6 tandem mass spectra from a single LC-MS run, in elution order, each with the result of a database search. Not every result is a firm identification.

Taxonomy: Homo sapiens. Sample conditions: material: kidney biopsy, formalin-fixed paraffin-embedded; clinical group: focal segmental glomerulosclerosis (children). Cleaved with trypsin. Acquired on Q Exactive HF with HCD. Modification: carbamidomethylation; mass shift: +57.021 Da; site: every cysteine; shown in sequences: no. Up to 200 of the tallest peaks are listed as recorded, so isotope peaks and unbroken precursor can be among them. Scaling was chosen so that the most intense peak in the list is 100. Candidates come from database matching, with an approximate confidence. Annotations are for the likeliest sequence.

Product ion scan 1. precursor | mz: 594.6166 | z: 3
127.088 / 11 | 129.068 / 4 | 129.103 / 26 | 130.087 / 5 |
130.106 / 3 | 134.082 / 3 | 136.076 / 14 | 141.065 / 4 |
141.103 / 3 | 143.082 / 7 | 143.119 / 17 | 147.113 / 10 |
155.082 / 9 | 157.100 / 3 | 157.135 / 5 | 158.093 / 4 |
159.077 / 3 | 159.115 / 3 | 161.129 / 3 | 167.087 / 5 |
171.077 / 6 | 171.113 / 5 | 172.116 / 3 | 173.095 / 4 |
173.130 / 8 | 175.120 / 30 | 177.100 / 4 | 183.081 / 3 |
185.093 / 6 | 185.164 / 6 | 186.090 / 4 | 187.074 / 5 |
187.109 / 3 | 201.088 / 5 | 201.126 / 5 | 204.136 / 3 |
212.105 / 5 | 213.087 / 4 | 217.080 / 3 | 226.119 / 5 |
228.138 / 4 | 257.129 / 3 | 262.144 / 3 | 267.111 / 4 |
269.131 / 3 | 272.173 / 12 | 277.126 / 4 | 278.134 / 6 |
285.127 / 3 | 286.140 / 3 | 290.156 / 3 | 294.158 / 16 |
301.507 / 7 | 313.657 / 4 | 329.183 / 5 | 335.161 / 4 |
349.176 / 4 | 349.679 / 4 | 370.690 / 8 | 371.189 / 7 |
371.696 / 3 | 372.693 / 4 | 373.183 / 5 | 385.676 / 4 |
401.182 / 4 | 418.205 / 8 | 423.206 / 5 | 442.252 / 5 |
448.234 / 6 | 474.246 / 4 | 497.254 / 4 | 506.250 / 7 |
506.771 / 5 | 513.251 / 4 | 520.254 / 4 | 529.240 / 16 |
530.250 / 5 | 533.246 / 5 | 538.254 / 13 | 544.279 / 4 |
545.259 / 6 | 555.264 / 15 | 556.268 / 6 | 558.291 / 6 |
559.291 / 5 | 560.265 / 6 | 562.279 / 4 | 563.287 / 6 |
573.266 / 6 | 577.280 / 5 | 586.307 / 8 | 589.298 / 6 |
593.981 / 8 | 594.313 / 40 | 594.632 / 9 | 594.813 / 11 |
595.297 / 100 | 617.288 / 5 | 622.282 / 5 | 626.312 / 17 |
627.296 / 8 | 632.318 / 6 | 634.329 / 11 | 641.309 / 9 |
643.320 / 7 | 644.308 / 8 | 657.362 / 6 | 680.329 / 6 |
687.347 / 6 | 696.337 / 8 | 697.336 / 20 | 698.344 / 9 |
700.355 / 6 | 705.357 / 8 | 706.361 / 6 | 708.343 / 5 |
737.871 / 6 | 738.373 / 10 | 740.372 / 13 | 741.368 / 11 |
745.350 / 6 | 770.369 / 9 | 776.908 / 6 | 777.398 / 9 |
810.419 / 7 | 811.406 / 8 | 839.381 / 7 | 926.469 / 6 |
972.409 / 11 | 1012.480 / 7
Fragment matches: 129.103 [a1]; 130.106 [a1 iso1]; 158.093 [y1-NH3]; 175.120 [y1]; 212.105 [b3++]; 269.131 [y4-H2O++]; 277.126 [b2-NH3]; 278.134 [y4++]; 294.158 [b2]; 313.657 [y5++]; 349.176 [y6++]; 385.676 [b6++]; 401.182 [y3-NH3]; 418.205 [y3]; 423.206 [b3]; 555.264 [y4]; 556.268 [y4 iso1]; 626.312 [y5]; 641.309 [b5]; 680.329 [y12++]; 697.336 [y6]; 698.344 [y6 iso1]; 810.419 [y7]; 839.381 [b7-H2O]; 972.409 [b8]; 1012.480 [y9]
Interpretation: K(+27.99)HEAFESDLAAHQDR (prob. 65%)
Neutral mass: 1780.828 Da

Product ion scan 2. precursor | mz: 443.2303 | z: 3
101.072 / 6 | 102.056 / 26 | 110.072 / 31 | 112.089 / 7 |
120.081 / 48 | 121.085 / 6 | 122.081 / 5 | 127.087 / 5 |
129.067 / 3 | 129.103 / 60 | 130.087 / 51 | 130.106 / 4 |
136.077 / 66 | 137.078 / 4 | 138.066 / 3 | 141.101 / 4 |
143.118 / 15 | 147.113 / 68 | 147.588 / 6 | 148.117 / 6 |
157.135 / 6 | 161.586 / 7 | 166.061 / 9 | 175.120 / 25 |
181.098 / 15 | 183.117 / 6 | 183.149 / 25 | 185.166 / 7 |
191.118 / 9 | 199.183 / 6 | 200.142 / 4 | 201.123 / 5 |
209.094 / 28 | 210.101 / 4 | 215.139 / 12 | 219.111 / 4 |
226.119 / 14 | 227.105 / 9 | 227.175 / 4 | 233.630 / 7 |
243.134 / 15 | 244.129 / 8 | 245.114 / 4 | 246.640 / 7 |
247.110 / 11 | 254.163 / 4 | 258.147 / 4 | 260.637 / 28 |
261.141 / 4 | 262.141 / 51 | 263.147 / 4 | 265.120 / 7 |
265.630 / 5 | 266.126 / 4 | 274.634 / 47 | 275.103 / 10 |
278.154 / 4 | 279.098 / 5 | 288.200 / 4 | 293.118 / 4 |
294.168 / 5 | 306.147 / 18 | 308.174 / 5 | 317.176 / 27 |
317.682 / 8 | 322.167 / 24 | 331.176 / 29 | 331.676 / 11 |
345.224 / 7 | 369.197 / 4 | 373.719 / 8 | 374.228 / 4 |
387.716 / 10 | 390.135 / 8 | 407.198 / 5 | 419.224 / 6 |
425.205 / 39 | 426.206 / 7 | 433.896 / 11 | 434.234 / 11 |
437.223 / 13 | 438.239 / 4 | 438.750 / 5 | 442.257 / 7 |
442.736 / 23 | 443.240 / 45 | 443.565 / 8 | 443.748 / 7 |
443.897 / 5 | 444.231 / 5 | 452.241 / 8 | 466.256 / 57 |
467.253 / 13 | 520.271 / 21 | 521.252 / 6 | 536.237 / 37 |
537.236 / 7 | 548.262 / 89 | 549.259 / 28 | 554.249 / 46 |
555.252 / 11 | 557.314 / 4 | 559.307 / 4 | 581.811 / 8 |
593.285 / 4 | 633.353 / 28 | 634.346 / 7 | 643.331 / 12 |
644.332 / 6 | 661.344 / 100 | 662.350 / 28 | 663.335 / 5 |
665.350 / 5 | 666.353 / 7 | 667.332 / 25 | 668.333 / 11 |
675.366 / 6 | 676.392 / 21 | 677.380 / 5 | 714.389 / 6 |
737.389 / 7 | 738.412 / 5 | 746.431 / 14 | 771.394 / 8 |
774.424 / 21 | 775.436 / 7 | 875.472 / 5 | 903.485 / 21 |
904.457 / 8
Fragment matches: 102.056 [imm(E)]; 110.072 [imm(H)]; 129.103 [y1-H2O]; 130.087 [y1-NH3]; 130.106 [y1-H2O iso1]; 136.077 [imm(Y)]; 137.078 [imm(Y) iso1]; 138.066 [a1]; 147.113 [y1]; 148.117 [y1 iso1]; 161.586 [b2++]; 166.061 [b1]; 199.183 [internal-LI-CO]; 209.094 [internal-PE-H2O]; 215.139 [internal-EL-CO]; 227.105 [internal-PE]; 227.175 [internal-LI]; 243.134 [internal-EL]; 244.129 [y2-H2O]; 245.114 [y2-NH3]; 254.163 [internal-RP]; 262.141 [y2]; 263.147 [y2 iso1]; 265.630 [b4-H2O++]; 274.634 [b4++]; 279.098 [internal-YD]; 294.168 [a2]; 322.167 [b2]; 331.176 [b5++]; 331.676 [b5++ iso1]; 387.716 [b6++]; 407.198 [y3-H2O]; 425.205 [y3]; 426.206 [y3 iso1]; 437.223 [precursor-H2O+++]; 452.241 [b7++]; 536.237 [y4-H2O]; 537.236 [y4-H2O iso1]; 548.262 [b4]; 554.249 [y4]; 555.252 [y4 iso1]; 581.811 [y9++]; 633.353 [a5]; 643.331 [b5-H2O]; 644.332 [b5-H2O iso1]; 661.344 [b5]; 662.350 [b5 iso1]; 667.332 [y5]; 668.333 [y5 iso1]; 746.431 [a6]; 774.424 [b6]
Interpretation: (+27.99)-HRPELIEYDK (prob. 85%)
Precursor error: +9.2 ppm
Protein match: Alpha-actinin-4 (ACTN4, O43707)
Location: 205-214
Taxon: Homo sapiens
Neutral mass: 1326.669 Da

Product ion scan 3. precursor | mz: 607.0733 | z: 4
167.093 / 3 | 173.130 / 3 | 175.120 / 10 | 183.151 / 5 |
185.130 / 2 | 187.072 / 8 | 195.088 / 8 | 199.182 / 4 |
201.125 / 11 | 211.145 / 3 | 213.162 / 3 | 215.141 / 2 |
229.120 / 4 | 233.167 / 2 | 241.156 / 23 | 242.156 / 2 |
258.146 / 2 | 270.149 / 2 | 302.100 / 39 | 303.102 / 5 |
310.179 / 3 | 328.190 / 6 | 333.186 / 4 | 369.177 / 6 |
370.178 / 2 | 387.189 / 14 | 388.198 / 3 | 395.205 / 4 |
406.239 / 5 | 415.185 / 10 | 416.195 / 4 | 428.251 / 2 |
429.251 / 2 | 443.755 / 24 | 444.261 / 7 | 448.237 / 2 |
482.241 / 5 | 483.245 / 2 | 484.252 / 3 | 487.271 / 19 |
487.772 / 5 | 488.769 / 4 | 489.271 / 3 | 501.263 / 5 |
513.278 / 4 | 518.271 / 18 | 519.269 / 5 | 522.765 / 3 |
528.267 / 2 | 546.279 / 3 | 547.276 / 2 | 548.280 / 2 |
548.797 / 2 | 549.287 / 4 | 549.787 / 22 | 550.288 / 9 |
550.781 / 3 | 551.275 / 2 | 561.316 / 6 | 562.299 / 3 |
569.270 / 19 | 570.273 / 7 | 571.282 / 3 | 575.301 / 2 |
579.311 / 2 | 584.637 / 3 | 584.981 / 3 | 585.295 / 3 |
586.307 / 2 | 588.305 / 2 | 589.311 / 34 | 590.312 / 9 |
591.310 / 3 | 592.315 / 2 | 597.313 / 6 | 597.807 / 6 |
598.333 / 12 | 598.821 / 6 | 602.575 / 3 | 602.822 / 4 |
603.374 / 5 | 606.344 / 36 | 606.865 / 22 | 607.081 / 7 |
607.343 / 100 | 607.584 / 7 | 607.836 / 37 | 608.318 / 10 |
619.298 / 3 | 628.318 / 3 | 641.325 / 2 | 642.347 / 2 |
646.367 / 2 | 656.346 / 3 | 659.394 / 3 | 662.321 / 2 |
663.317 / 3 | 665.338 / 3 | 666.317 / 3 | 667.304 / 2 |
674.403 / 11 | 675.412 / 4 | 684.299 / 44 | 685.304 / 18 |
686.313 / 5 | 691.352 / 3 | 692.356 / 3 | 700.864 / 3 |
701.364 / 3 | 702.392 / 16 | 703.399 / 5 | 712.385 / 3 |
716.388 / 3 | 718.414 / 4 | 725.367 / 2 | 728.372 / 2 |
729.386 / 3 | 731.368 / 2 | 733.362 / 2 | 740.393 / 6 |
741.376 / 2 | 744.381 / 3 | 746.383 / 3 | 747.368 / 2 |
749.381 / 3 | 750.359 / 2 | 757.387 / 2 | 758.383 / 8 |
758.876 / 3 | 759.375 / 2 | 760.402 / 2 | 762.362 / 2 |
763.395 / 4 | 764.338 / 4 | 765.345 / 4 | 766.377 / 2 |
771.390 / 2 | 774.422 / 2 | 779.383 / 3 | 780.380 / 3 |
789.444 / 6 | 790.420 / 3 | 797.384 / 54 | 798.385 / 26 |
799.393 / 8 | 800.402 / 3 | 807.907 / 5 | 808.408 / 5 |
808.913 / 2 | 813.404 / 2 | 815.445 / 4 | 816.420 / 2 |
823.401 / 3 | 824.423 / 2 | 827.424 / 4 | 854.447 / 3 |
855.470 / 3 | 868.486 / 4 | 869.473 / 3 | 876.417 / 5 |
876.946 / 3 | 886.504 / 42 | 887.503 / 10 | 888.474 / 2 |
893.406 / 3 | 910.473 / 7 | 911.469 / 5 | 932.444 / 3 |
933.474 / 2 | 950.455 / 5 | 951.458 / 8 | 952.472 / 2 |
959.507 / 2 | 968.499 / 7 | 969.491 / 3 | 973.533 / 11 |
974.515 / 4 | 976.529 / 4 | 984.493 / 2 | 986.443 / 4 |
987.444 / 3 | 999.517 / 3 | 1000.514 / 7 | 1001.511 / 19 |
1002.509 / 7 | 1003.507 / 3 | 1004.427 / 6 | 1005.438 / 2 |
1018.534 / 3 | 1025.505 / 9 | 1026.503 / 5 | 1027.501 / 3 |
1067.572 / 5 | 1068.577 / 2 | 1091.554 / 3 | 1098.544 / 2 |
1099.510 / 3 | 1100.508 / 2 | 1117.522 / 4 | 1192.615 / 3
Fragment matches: nothing assigned
Interpretation: none found
Neutral mass: 2424.264 Da

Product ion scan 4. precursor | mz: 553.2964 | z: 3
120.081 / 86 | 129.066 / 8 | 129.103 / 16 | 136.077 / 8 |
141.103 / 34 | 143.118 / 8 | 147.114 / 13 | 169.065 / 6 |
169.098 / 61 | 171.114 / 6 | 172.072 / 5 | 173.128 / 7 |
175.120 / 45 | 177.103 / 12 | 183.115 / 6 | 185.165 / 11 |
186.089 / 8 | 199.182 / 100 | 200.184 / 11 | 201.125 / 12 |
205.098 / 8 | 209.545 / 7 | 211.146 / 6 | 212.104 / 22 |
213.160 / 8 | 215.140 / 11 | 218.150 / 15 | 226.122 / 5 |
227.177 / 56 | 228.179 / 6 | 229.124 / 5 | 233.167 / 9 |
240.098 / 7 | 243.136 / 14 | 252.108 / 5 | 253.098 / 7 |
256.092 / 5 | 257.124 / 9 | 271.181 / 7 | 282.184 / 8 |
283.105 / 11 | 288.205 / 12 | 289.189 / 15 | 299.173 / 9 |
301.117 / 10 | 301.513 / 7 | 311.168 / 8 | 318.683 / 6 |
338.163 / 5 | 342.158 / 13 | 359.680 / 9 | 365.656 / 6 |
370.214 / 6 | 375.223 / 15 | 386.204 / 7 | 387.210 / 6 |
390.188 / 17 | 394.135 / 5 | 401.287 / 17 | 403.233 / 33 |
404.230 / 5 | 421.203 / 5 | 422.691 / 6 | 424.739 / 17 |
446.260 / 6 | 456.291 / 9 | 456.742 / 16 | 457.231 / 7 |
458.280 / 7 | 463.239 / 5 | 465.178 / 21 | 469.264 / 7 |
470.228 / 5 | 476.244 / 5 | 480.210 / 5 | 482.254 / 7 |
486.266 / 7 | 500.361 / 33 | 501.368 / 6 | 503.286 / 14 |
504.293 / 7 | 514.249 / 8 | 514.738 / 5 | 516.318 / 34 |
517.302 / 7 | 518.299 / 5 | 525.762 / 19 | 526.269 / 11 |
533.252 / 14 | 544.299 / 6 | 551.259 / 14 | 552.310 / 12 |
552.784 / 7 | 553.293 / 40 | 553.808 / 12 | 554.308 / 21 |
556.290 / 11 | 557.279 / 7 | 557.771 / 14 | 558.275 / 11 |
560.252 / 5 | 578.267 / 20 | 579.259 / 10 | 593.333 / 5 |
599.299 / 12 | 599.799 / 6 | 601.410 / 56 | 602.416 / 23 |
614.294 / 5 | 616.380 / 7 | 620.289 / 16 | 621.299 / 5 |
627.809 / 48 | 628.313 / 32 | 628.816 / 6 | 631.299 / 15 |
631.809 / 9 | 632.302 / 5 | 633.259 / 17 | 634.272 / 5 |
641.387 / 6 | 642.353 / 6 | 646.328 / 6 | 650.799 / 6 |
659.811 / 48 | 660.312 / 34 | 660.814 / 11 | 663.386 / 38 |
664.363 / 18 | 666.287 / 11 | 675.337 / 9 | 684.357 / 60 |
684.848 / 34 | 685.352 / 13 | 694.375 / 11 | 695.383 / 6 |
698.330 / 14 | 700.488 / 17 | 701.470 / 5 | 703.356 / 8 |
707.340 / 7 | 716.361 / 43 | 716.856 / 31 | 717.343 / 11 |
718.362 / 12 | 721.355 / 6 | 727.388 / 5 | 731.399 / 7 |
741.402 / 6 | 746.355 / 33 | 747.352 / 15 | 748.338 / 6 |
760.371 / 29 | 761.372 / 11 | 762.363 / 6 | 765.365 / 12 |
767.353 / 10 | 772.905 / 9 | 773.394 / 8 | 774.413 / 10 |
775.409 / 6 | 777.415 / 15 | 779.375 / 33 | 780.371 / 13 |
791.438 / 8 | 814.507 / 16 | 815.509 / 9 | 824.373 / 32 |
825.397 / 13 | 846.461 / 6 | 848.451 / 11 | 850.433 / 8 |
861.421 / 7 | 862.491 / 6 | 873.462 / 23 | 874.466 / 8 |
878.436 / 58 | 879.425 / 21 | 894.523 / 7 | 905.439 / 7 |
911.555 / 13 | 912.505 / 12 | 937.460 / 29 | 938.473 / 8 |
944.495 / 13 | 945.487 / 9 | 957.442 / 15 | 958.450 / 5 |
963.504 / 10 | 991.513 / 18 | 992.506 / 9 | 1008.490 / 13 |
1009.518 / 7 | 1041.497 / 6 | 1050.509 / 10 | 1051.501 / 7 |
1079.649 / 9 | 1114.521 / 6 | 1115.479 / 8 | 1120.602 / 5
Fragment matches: 120.081 [imm(F)]; 175.120 [y1]; 199.182 [a2]; 200.184 [a2 iso1]; 227.177 [b2]; 228.179 [b2 iso1]; 424.739 [y7-CH4SO++]; 456.742 [y7++]; 482.254 [y8-CH4SO++]; 514.249 [y8++]; 553.293 [precursor+++]; 557.771 [y9++]; 558.275 [y9++ iso1]; 593.333 [y4]; 599.299 [y10-CH4SO++]; 599.799 [y10-CH4SO++ iso1]; 627.809 [y11-CH4SO++]; 628.313 [y11-CH4SO++ iso1]; 628.816 [y11-CH4SO++ iso2]; 631.299 [y10++]; 650.799 [y11-H2O++]; 659.811 [y11++]; 660.312 [y11++ iso1]; 660.814 [y11++ iso2]; 684.357 [y12-CH4SO++]; 694.375 [y5]; 695.383 [y5 iso1]; 707.340 [y12-H2O++]; 716.361 [y12++]; 772.905 [y13++]; 1114.521 [y9]
Interpretation: LLLGFSDAM(+15.99)TFK(+14.02)ER (prob. 35%) / ILLGFSDAM(+15.99)TFK(+14.02)ER (prob. 35%) / LLLGFSDAM(+15.99)TFKE(+14.02)R (prob. 10%)
Neutral mass: 1656.867 Da

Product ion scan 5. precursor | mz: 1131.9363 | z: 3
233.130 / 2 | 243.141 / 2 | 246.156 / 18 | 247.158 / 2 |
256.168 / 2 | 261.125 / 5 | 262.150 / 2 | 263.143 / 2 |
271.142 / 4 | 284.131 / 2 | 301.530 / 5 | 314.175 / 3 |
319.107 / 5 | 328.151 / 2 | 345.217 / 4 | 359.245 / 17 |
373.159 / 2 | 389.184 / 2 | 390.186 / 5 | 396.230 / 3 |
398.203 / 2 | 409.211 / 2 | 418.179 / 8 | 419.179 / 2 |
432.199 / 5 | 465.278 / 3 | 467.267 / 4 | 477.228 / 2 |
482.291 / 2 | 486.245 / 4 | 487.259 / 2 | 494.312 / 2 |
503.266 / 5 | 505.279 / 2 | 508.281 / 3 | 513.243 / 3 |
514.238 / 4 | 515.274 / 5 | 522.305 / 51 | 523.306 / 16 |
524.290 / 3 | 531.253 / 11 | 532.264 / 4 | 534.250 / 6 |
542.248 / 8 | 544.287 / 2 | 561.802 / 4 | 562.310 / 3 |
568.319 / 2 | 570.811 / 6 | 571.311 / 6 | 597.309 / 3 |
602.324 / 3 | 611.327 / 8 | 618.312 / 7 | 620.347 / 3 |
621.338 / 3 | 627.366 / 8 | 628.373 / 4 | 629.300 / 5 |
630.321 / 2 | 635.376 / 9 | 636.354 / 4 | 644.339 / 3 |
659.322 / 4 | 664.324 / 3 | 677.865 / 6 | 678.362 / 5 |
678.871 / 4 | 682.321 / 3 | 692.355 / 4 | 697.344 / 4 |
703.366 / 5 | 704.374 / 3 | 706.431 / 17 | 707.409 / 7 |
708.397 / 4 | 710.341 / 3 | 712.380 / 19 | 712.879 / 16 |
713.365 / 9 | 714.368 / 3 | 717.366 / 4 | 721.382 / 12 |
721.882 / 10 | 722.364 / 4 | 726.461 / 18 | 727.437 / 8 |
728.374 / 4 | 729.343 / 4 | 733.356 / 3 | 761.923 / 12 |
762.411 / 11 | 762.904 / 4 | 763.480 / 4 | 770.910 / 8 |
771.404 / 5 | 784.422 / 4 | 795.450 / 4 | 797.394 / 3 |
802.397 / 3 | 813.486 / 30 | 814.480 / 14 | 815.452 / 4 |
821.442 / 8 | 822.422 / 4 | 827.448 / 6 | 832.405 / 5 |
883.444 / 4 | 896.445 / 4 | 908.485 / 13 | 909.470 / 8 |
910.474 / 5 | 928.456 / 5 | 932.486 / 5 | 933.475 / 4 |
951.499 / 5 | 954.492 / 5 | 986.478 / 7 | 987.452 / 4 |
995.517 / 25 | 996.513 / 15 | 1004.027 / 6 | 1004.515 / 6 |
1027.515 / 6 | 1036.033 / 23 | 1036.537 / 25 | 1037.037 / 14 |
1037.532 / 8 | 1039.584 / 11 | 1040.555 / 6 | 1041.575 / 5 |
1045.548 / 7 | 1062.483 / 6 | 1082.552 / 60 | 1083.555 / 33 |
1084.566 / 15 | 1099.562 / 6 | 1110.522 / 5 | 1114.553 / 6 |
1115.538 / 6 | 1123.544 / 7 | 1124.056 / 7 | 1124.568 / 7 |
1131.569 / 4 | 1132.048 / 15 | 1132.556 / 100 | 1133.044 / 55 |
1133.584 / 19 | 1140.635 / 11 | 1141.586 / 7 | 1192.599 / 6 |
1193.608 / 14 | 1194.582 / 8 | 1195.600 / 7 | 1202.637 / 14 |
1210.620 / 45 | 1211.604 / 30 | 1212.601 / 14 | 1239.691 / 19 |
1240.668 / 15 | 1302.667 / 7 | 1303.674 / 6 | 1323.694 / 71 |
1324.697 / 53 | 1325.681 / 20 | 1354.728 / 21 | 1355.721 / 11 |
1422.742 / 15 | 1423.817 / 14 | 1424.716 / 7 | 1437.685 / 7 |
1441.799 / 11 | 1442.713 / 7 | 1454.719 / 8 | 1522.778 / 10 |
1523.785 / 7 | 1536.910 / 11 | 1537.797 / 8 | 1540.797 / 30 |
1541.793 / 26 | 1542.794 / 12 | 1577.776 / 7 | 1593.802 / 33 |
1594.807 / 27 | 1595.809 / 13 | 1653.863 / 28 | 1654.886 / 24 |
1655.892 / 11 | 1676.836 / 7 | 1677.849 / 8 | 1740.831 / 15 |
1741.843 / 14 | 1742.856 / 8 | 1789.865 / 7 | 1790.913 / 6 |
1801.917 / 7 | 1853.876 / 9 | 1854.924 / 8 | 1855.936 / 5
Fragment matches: 233.130 [internal-IM(+15.99)-CO]; 246.156 [y2]; 247.158 [y2 iso1]; 256.168 [b3]; 261.125 [internal-IM(+15.99)]; 271.142 [internal-GNV]; 319.107 [internal-M(+15.99)GN]; 328.151 [internal-PET]; 359.245 [y3]; 396.230 [b5-H2O]; 418.179 [internal-M(+15.99)GNV]; 419.179 [internal-M(+15.99)GNV iso1]; 505.279 [y4-NH3]; 522.305 [y4]; 523.306 [y4 iso1]; 542.248 [internal-PETVD]; 561.802 [b12-H2O++]; 570.811 [b12++]; 571.311 [b12++ iso1]; 620.347 [b13++]; 635.376 [y5]; 677.865 [b14++]; 678.362 [b14++ iso1]; 703.366 [y13-NH3++]; 706.431 [y6]; 712.380 [b15-H2O++]; 712.879 [b15-H2O++ iso1]; 721.382 [b15++]; 721.882 [b15++ iso1]; 726.461 [b8]; 761.923 [b16-H2O++]; 762.411 [b16-NH3++]; 770.910 [b16++]; 813.486 [b9]; 821.442 [y7]; 827.448 [b17++]; 908.485 [y8]; 995.517 [y9]; 996.513 [y9 iso1]; 1027.515 [b21-NH3++]; 1036.033 [b21++]; 1036.537 [b21++ iso1]; 1037.037 [b21++ iso2]; 1037.532 [b21++ iso3]; 1039.584 [b11]; 1082.552 [y10]; 1083.555 [y10 iso1]; 1084.566 [y31+++]; 1140.635 [b12]; 1192.599 [y11-H2O]; 1210.620 [y11]; 1239.691 [b13]; 1323.694 [y12]; 1324.697 [y12 iso1]; 1325.681 [y25-H2O++]; 1354.728 [b14]; 1355.721 [b14 iso1]; 1422.742 [y13]; 1424.716 [b15-NH3]; 1540.797 [b16]; 1541.793 [b16 iso1]; 1542.794 [b16 iso2]; 1593.802 [y15]; 1594.807 [y15 iso1]; 1595.809 [y15 iso2]; 1740.831 [y16]; 1741.843 [y16 iso1]; 1742.856 [y16 iso2]
Interpretation: AALSAGK(+28.03)VSPETVDSVIM(+15.99)GNVLQSSSDAIYLAR (prob. 80%)
Neutral mass: 3392.787 Da

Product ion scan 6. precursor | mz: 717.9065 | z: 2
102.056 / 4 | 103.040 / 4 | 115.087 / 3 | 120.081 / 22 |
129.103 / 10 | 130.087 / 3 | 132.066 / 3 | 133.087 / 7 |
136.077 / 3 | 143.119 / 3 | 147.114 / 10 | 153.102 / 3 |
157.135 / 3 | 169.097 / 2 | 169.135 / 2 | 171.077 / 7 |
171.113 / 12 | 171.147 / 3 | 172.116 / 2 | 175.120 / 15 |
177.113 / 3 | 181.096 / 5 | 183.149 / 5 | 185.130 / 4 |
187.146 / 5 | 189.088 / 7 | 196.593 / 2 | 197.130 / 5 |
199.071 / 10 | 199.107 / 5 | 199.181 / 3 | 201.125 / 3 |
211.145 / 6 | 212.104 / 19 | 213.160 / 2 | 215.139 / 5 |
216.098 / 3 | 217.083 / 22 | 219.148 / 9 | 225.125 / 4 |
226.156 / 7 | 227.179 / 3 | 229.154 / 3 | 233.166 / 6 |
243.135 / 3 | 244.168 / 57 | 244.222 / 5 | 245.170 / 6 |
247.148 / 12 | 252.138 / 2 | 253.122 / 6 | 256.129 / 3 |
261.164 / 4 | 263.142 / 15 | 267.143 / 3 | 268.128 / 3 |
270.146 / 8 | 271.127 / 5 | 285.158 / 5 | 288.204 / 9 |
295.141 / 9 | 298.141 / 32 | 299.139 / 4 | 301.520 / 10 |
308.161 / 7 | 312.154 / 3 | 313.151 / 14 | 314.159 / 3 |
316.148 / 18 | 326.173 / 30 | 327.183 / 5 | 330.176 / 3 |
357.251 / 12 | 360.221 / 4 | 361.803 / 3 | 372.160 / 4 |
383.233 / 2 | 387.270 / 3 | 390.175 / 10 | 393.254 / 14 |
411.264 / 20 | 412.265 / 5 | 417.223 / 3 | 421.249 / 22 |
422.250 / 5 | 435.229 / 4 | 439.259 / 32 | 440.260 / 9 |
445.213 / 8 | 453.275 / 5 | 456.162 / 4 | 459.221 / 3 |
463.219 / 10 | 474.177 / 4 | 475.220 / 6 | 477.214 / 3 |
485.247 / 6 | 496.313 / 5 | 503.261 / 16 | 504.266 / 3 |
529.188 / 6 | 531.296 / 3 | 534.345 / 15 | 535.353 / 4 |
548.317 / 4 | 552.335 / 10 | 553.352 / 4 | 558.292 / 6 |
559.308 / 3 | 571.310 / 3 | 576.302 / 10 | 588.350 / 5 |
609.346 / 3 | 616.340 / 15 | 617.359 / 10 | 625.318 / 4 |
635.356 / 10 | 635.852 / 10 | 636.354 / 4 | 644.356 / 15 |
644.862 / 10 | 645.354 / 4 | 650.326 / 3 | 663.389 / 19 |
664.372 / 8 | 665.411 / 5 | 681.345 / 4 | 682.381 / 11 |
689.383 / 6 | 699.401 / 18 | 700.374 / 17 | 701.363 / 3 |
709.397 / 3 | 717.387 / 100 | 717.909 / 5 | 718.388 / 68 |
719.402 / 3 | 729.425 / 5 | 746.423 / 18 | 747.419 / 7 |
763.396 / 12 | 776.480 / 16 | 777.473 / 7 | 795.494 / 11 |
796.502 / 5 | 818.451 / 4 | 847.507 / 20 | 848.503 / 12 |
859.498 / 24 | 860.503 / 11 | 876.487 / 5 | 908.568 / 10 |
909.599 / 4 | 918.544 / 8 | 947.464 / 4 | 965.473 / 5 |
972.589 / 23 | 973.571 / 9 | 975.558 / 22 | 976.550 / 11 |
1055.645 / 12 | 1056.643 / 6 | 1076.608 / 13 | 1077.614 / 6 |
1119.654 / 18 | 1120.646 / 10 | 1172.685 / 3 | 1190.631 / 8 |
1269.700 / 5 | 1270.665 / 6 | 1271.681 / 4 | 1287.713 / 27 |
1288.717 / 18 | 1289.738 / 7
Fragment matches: 102.056 [imm(E)]; 120.081 [imm(F)]; 129.103 [y1-H2O]; 130.087 [y1-NH3]; 147.114 [y1]; 189.088 [a2]; 199.071 [b2-H2O]; 217.083 [b2]; 226.156 [y2-H2O]; 244.168 [y2]; 245.170 [y2 iso1]; 298.141 [b3-H2O]; 316.148 [b3]; 357.251 [y3]; 421.249 [y7-H2O++]; 445.213 [b4-H2O]; 463.219 [b4]; 558.292 [b5-H2O]; 576.302 [b5]; 617.359 [y5]; 689.383 [b6]; 709.397 [precursor-NH3++]; 746.423 [y6]; 859.498 [y7]; 860.503 [y7 iso1]; 947.464 [b8-H2O]; 965.473 [b8]; 972.589 [y8]; 1119.654 [y9]; 1270.665 [b11-H2O]
Interpretation: N(+0.98)TVFLIEM(+15.99)LLPK (prob. 99%)
Precursor error: +10.1 ppm
Protein match: Diamine oxidase [copper-containing] (AOC1, P19801)
Location: 67-78
Taxon: Homo sapiens
Neutral mass: 1433.798 Da